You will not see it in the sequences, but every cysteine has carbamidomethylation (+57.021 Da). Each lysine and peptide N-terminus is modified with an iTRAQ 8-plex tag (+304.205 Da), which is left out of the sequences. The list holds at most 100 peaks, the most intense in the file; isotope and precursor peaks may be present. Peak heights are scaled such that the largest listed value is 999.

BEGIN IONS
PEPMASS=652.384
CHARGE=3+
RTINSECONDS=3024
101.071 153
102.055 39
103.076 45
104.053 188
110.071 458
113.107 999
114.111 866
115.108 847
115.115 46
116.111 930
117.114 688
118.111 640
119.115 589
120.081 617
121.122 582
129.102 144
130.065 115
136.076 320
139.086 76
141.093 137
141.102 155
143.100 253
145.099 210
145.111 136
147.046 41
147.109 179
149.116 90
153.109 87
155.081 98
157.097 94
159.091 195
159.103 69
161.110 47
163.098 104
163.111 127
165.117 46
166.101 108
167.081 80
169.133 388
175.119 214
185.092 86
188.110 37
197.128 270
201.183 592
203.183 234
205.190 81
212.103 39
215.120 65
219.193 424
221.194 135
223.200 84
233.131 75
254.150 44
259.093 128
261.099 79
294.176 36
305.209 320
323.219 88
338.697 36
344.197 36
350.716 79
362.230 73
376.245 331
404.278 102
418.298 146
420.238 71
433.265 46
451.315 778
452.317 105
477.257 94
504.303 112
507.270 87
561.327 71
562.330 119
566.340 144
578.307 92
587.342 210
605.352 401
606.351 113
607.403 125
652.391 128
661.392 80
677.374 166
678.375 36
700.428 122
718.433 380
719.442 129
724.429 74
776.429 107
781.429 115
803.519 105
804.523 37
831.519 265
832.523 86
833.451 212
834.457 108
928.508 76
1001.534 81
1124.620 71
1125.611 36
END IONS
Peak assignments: y1 +K 451.315, y2 +D 566.340, y4 +SQ 781.429, y5 +F 928.508, y7 +PV 1124.620, b1 +A 376.245, b2 +G 433.265, b3 +A 504.303, b4 +T 605.352, b5 +I 718.433, b6 +L 831.519, y3-NH3 677.374, y3-H2O^2 338.697, b4-H2O 587.342, b5-H2O 700.428, a6 803.519, Imm-Q 101.071, cleaved tag 305.209, reporter 113.107, reporter 114.111, reporter 115.108, reporter 115.115, reporter 116.111, reporter 117.114, reporter 118.111, reporter 119.115, reporter 121.122, y1 M+1 452.317, b4 M+1 606.351, y3-NH3 M+1 678.375, b5 M+1 719.442, a6 M+1 804.523, b6 M+1 832.523
Top hit: AGATILPVFSQDK - 99%
Molecular formula: C75[13C]14H147N21[15N]2O25; Explained intensity: 53%; Bond coverage: 10 of 12; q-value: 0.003

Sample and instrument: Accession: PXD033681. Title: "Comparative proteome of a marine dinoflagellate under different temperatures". Taxonomy: Prorocentrum donghaiense. The study asks how temperature changes the proteome of the marine dinoflagellate Prorocentrum donghaiense. Cultures were acclimated semi-continuously at 19, 22, 25 and 28 °C, and two biological replicates per temperature were combined in one iTRAQ 8-plex set that was fractionated before LC-MS/MS. Digested with trypsin. Spectra were recorded on Q Exactive using HCD fragmentation.